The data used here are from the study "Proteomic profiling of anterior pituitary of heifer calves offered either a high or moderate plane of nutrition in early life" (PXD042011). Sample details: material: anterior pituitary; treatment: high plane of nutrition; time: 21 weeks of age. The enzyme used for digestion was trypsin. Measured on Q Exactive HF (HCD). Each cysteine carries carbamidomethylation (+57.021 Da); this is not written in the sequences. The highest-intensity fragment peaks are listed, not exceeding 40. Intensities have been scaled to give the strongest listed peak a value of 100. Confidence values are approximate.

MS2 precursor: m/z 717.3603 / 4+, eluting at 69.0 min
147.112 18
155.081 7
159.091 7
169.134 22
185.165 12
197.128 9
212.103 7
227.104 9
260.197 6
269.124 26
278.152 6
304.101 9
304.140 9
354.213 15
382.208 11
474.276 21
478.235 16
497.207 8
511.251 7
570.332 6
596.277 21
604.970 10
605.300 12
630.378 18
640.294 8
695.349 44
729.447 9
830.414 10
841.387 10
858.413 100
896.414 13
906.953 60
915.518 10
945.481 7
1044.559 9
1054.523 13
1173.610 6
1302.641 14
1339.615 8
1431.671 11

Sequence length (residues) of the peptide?
25 residues long.

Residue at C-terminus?
Lysine, written K.

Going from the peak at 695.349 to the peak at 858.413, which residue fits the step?
Peak-to-peak difference 163.064; matches tyrosine (Y), residue mass 163.063.

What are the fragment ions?
147.112 (y1) | 278.152 (y2) | 474.276 (y4) | 630.378 (y5) | 729.447 (y6) | 915.518 (y7) | 1044.559 (y8) | 1173.610 (y9) | 1302.641 (y10) | 1431.671 (y11) | 906.953 (y15++) | 604.970 (y15+++) | 497.207 (b5) | 596.277 (b6) | 695.349 (b7) | 858.413 (b8) | 478.235 (b9++) | 1054.523 (b10) | 841.387 (b8-NH3) | 830.414 (a8) | 155.081 (int(PG)) | 169.134 (int(PV-CO)) | 197.128 (int(PV)) | 269.124 (int(PGN)) | 382.208 (int(PGNL)) | 511.251 (int(PGNLE)) | 640.294 (int(PGNLEE)) | 159.091 (W immonium) | 605.300 (y15+++ 13C)

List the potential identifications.
NSASHVVYPVPGNLEEEEWVRPVMK
Estimated confidence: firm

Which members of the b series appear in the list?
b5, b6, b7, b8, b9 and b10.

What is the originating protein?
SWI/SNF related, matrix associated, actin dependent regulator of chromatin subfamily c member 2 (SMARCC2, F1N4N6), residues 172 to 196.

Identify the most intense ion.
The annotation at m/z 858.413 is b8, which stands for the first 8 residues (NSASHVVY), charge 1+.